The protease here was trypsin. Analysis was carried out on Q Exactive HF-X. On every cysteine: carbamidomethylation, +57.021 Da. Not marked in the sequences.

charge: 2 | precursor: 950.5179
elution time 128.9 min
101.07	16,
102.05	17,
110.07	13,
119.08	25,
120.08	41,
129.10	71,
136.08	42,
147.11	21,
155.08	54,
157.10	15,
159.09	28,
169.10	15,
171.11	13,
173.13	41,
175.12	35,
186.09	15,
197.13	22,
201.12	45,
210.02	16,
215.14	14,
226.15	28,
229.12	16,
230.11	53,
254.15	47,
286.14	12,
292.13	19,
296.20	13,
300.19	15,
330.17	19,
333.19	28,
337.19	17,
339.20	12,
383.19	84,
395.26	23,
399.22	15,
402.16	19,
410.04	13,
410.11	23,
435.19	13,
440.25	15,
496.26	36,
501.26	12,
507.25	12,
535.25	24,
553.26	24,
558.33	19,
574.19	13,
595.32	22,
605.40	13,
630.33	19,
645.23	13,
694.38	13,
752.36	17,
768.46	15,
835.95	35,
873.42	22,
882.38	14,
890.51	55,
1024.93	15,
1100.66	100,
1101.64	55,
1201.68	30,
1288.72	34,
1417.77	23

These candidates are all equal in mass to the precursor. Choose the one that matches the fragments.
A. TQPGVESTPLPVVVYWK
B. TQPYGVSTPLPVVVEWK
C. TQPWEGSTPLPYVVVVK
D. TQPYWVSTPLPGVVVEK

Option A.

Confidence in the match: 99%
Peak annotations: [(101.07, "Imm-Q"), (102.05, "Imm-E"), (129.10, "y1-H2O"), (136.08, "Imm-Y"), (147.11, "y1"), (159.09, "Imm-W"), (230.11, "b2"), (254.15, "internal PGV"), (286.14, "internal GVE"), (296.20, "internal PVV"), (333.19, "y2"), (383.19, "internal PGVE"), (395.26, "internal PVVV"), (496.26, "y3"), (558.33, "internal PVVVY"), (595.32, "y4"), (605.40, "internal PLPVVV"), (835.95, "y15++"), (890.51, "y7"), (1100.66, "y9"), (1201.68, "y10"), (1288.72, "y11"), (1417.77, "y12")]